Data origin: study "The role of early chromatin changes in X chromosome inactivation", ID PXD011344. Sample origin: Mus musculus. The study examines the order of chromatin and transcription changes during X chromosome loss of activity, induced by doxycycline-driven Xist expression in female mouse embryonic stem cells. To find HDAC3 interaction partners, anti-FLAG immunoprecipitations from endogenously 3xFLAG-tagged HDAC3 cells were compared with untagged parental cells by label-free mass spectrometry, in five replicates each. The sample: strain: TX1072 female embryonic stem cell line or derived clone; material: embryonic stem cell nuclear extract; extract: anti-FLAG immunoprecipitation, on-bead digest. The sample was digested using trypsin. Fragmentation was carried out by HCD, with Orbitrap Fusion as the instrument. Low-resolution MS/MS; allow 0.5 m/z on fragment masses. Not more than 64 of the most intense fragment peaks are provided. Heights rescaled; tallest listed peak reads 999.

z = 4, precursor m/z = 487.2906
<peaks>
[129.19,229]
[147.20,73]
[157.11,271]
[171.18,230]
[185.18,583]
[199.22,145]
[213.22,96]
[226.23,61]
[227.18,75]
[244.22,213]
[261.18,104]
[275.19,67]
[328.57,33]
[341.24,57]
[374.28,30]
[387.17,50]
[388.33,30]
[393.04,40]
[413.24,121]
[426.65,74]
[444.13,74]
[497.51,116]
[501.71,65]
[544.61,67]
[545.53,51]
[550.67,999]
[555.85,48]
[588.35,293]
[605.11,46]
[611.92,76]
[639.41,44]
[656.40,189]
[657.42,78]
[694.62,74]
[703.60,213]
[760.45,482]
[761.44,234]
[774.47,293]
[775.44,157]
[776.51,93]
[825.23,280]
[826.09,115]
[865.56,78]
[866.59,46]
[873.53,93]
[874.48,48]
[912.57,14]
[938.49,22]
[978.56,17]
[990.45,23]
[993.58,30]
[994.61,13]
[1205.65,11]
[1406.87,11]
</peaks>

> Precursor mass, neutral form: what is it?
First m/z − 1.00728, then × 4: 1945.133 Da.

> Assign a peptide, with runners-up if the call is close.
LALPSRPGLEKKPDSLPK, 0.99

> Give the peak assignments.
{"y1-H2O": 129.19, "y1": 147.20, "a2": 157.11, "b2": 185.18, "y2-H2O": 226.23, "y2-NH3": 227.18, "y2": 244.22, "y7²⁺": 393.04, "y15³⁺": 550.67, "y16³⁺": 588.35, "y17³⁺": 611.92, "y6-NH3": 639.41, "y6": 656.40, "y6 iso1": 657.42, "b13²⁺": 694.62, "b8-H2O": 774.47, "b8-H2O iso1": 775.44, "y15²⁺": 825.23, "y8": 912.57}

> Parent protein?
Uncharacterized protein C19orf47 homolog (2310022A10Rik, G5E8E3), residues 323 to 340.

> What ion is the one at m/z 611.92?
At m/z 611.92: y17³⁺, corresponding to the last 17 residues (ALPSRPGLEKKPDSLPK), charge 3+.